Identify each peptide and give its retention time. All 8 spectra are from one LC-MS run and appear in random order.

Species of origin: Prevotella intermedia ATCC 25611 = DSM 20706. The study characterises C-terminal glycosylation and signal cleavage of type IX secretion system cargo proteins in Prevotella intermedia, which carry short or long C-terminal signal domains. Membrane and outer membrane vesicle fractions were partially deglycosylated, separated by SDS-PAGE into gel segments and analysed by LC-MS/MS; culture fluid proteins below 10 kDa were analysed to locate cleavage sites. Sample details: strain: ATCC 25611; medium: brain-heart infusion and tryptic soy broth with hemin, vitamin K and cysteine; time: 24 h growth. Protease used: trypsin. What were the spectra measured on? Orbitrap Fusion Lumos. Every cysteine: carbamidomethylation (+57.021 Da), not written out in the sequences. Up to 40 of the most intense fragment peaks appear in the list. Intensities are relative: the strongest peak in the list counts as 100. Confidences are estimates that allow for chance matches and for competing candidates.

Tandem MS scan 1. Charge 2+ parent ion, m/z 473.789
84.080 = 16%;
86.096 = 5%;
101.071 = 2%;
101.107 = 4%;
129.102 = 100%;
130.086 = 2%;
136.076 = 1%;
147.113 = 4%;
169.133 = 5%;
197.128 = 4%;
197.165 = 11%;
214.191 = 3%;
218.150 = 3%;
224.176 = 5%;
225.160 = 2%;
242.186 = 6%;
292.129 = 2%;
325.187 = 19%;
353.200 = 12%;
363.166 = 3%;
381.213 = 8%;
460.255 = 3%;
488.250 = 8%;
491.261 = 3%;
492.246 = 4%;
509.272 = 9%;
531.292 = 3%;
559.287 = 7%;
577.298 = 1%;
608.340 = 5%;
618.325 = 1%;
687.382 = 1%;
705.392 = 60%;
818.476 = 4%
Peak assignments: y1 at 147.113, y2 at 218.150, y3 at 381.213, y4 at 509.272, y5 at 608.340, y6 at 705.392, y6++ at 353.200, y7 at 818.476, b2 at 242.186, y1-H2O at 129.102, y1-NH3 at 130.086, y4-H2O at 491.261, y4-NH3 at 492.246, b2-H2O at 224.176, b2-NH3 at 225.160, a1 at 101.107, a2 at 214.191, int(PV-CO) at 169.133, int(PV) at 197.128, int(QY) at 292.129, int(PVQ) at 325.187, int(QYA) at 363.166, int(PVQY) at 488.250, int(PVQYA) at 559.287, Imm-K-NH3 at 84.080, Imm-L/I at 86.096, Imm-Q at 101.071, Imm-Y at 136.076
Putative peptide: KIPVQYAK 99%
tR = 22.5 min

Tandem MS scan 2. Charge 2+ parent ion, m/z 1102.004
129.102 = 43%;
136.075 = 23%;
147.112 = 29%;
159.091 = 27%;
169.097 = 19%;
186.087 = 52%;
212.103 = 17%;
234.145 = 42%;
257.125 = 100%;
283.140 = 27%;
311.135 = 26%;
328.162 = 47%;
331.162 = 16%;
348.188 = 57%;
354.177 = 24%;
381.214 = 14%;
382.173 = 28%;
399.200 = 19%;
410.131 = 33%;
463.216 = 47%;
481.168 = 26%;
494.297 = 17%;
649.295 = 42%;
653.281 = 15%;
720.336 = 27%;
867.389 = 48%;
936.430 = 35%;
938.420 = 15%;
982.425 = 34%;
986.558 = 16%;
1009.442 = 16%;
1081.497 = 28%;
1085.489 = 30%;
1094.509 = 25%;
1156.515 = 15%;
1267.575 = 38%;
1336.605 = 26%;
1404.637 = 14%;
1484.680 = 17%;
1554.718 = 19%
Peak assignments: y1 at 147.112, y2 at 234.145, y3 at 348.188, y4 at 463.216, y5 at 649.295, y6 at 720.336, y8 at 982.425, y9 at 1081.497, y10 at 1267.575, y11 at 1404.637, y17++ at 938.420, b2 at 186.087, b3 at 257.125, b4 at 328.162, b5 at 399.200, b11 at 936.430, b14 at 1336.605, b16 at 1554.718, y1-H2O at 129.102, y3-NH3 at 331.162, b4-NH3 at 311.135, b5-NH3 at 382.173, Imm-W at 159.091
Putative peptide: ANAAAAGGTNHWVDFAWDNSK 99%
tR = 39.5 min

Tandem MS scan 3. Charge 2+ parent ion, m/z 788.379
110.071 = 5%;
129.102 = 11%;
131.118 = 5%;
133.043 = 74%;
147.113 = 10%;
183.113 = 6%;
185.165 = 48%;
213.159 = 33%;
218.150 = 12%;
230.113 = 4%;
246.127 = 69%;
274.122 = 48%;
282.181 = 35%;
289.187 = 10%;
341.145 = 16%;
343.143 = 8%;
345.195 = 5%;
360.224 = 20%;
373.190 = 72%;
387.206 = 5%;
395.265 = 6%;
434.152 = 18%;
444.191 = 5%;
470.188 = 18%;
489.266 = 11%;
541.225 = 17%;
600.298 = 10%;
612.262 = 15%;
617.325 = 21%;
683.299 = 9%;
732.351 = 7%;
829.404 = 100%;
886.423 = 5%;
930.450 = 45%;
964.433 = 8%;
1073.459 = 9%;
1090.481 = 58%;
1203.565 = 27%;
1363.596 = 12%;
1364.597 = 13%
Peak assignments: y1 at 147.113, y2 at 218.150, y3 at 289.187, y4 at 360.224, y5 at 489.266, y6 at 617.325, y7 at 732.351, y8 at 829.404, y9 at 930.450, y10 at 1090.481, y11 at 1203.565, y12 at 1363.596, b2 at 213.159, b3 at 373.190, y1-H2O at 129.102, y6-NH3 at 600.298, y10-NH3 at 1073.459, a2 at 185.165, a3 at 345.195, int(LC-CO) at 246.127, int(LC) at 274.122, int(PDQ) at 341.145, int(LCL) at 387.206, int(CLC) at 434.152, int(PDQE) at 470.188, int(PDQEA) at 541.225, int(PDQEAA) at 612.262, Imm-C(cam) at 133.043, y12 iso1 at 1364.597
Putative peptide: VLCLCTPDQEAAAK 99%
tR = 33.1 min

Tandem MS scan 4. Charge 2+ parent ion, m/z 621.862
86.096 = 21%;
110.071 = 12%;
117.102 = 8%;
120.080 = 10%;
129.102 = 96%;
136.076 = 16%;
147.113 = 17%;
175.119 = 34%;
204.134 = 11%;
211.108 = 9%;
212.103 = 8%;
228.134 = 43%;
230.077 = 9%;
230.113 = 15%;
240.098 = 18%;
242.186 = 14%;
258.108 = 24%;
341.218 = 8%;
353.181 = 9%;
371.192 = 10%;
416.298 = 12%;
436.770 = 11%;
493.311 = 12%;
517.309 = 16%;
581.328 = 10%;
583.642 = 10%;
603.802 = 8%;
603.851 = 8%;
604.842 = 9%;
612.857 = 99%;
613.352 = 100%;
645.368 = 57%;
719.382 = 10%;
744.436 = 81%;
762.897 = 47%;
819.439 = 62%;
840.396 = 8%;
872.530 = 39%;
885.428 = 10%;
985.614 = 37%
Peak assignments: y1 at 175.119, y4 at 517.309, y5 at 645.368, y6 at 744.436, y7 at 872.530, y7++ at 436.770, y8 at 985.614, y8++ at 493.311, b2 at 258.108, b3 at 371.192, b2-H2O at 240.098, b3-H2O at 353.181, b5-NH3 at 581.328, a2 at 230.113, parent-H2O++ at 612.857, parent-NH3++ at 613.352, int(VQ) at 228.134, int(LK) at 242.186, Imm-L/I at 86.096
Putative peptide: QELKVQTLQR 99%
tR = 24.8 min

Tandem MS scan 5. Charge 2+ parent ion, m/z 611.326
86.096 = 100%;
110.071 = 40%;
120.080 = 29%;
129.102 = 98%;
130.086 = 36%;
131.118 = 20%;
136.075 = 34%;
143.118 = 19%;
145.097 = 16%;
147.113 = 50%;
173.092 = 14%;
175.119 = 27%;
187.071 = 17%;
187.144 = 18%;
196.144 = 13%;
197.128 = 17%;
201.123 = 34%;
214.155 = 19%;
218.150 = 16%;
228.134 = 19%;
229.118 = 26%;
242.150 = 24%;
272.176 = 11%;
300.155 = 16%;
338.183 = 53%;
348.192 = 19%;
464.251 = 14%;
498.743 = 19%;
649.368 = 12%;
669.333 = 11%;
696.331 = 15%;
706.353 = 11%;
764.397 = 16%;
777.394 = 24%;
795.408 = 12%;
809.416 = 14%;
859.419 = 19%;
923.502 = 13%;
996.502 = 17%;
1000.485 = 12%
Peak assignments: y1 at 175.119, y2 at 338.183, y5 at 696.331, y6 at 809.416, b2 at 229.118, b3 at 300.155, a2 at 201.123, Imm-L/I at 86.096, Imm-Y at 136.075
Putative peptide: DLALLDKDYR 99%
tR = 36.4 min

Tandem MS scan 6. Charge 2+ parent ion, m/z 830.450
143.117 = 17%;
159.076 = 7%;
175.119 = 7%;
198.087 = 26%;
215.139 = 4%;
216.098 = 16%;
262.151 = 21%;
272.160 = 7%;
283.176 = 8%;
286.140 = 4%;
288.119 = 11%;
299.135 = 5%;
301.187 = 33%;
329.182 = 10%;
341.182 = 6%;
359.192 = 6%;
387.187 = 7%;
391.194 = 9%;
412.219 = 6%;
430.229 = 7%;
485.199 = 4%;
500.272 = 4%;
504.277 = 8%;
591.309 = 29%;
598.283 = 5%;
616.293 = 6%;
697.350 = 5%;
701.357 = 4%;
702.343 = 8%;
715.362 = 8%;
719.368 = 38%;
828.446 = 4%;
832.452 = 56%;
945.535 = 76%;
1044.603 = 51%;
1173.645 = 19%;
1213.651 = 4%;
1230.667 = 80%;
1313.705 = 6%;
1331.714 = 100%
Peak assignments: y1 at 175.119, y2 at 262.151, y3 at 391.194, y4 at 504.277, y5 at 591.309, y6 at 719.368, y7 at 832.452, y8 at 945.535, y9 at 1044.603, y10 at 1173.645, y11 at 1230.667, y12 at 1331.714, b2 at 159.076, b3 at 216.098, b4 at 329.182, b5 at 430.229, b7 at 616.293, b8 at 715.362, b9 at 828.446, y6-H2O at 701.357, y6-NH3 at 702.343, y11-NH3 at 1213.651, y12-H2O at 1313.705, b3-H2O at 198.087, b5-H2O at 412.219, b7-H2O at 598.283, b8-H2O at 697.350, a4 at 301.187, int(IT) at 215.139, int(GIT) at 272.160, int(GEV) at 286.140, int(TGE) at 288.119, int(SGIT) at 359.192, int(TGEV) at 387.187
Putative peptide: ASGITGEVLLQSLESR 99%
tR = 47.8 min

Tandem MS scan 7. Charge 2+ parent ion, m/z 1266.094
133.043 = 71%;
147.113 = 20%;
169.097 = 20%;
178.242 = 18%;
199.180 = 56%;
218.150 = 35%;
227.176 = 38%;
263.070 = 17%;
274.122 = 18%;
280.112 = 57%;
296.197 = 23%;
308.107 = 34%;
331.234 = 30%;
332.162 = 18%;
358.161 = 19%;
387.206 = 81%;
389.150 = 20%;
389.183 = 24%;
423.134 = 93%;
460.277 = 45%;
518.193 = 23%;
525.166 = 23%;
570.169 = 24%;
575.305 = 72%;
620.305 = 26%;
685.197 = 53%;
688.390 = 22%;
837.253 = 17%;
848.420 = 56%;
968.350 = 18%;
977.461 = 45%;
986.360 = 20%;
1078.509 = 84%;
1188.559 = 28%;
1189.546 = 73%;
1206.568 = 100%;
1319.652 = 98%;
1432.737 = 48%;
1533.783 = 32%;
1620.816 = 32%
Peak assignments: y1 at 147.113, y2 at 218.150, y3 at 331.234, y4 at 460.277, y5 at 575.305, y6 at 688.390, y7 at 848.420, y8 at 977.461, y9 at 1078.509, y10 at 1206.568, y11 at 1319.652, y12 at 1432.737, y13 at 1533.783, y14 at 1620.816, b2 at 227.176, b3 at 387.206, y10-H2O at 1188.559, y10-NH3 at 1189.546, a2 at 199.180, int(DM(ox)) at 263.070, int(IC) at 274.122, int(CF-CO) at 280.112, int(CF) at 308.107, int(IDE) at 358.161, int(CID) at 389.150, int(CFD) at 423.134, int(ECID) at 518.193, int(FDM(ox)D) at 525.166, int(CFDM(ox)) at 570.169, Imm-C(cam) at 133.043
Putative peptide: LICFDM(ox)DSTLIQTECIDELAK 99%
tR = 51.8 min

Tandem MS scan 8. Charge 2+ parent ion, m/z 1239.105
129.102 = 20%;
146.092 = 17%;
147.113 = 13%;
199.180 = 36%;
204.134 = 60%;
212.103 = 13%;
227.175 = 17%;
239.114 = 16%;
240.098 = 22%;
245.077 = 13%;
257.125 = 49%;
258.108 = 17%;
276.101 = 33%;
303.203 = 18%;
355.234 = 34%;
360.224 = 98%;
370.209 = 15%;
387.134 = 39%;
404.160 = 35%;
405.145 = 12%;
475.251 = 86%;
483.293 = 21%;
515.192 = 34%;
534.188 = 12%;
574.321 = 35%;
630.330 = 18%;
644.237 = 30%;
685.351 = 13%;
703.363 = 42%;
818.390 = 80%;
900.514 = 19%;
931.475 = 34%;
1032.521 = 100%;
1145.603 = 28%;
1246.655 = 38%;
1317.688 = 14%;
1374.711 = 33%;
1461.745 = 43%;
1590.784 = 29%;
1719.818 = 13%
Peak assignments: y1 at 147.113, y2 at 204.134, y3 at 303.203, y4 at 360.224, y5 at 475.251, y6 at 574.321, y7 at 703.363, y8 at 818.390, y9 at 931.475, y10 at 1032.521, y11 at 1145.603, y12 at 1246.655, y13 at 1317.688, y14 at 1374.711, y15 at 1461.745, y16 at 1590.784, y17 at 1719.818, b2 at 227.175, b3 at 355.234, b4 at 483.293, b5 at 630.330, y1-H2O at 129.102, y7-H2O at 685.351, a2 at 199.180, int(QE-H2O) at 240.098, int(DE) at 245.077, int(QQ) at 257.125, int(QE) at 258.108, int(QM(ox)) at 276.101, int(IQQ) at 370.209, int(M(ox)QE-H2O) at 387.134, int(QQM(ox)) at 404.160, int(M(ox)QE) at 405.145, int(M(ox)QEE) at 534.188
Putative peptide: IIQQM(ox)QEESGATITIDEVDGVGK 99%
tR = 41.1 min